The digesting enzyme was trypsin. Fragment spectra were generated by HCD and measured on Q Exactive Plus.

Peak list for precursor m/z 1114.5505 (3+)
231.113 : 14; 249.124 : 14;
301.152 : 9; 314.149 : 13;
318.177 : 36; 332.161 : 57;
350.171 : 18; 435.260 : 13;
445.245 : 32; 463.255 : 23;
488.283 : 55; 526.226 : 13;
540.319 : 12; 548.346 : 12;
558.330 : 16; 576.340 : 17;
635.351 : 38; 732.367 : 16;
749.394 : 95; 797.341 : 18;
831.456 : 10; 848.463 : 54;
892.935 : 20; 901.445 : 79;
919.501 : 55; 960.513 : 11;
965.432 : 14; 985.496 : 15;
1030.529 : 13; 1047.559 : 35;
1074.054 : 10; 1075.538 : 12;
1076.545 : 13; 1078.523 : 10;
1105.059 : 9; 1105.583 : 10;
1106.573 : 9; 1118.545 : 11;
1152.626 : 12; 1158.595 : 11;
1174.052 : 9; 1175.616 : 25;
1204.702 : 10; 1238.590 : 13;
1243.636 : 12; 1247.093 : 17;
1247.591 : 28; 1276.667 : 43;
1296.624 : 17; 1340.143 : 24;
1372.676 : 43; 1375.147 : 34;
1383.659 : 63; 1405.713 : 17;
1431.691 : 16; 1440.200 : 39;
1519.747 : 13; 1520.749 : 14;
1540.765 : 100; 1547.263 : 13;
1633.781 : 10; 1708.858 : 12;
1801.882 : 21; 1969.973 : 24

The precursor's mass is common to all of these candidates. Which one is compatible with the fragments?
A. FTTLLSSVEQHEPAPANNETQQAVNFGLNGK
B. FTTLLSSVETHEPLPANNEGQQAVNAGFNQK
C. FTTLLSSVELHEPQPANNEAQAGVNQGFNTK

A, which is FTTLLSSVEQHEPAPANNETQQAVNFGLNGK. Counting the matched b and y ions gives 33 for A, 11 for B and 10 for C.

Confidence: near certain
Assignments: 231.113: b2-H2O | 249.124: b2 | 301.152: y3-NH3 | 318.177: y3 | 332.161: b3-H2O | 350.171: b3 | 435.260: a4 | 445.245: b4-H2O | 463.255: b4 | 488.283: y5 | 526.226: internal PANNE | 548.346: a5 | 558.330: b5-H2O | 576.340: b5 | 635.351: y6 | 732.367: y7-NH3 | 749.394: y7 | 831.456: b8-H2O | 848.463: y8 | 892.935: y17-NH3++ | 901.445: y17++ | 919.501: y9 | 960.513: b9-H2O | 985.496: y19++ | 1030.529: y10-NH3 | 1047.559: y10 | 1106.573: b10 | 1118.545: y21++ | 1158.595: y11-NH3 | 1174.052: y22-NH3++ | 1175.616: y11 | 1238.590: b23-H2O++ | 1243.636: b11 | 1247.093: y23++ | 1247.591: b23++ | 1276.667: y12 | 1296.624: y24++ | 1340.143: y25++ | 1372.676: b12 | 1375.147: y26-NH3++ | 1383.659: y26++ | 1405.713: y13 | 1431.691: y27-NH3++ | 1440.200: y27++ | 1519.747: y14 | 1520.749: y14 isotope | 1540.765: b14 | 1547.263: y29++ | 1633.781: y15 | 1708.858: b16 | 1801.882: y17 | 1969.973: y19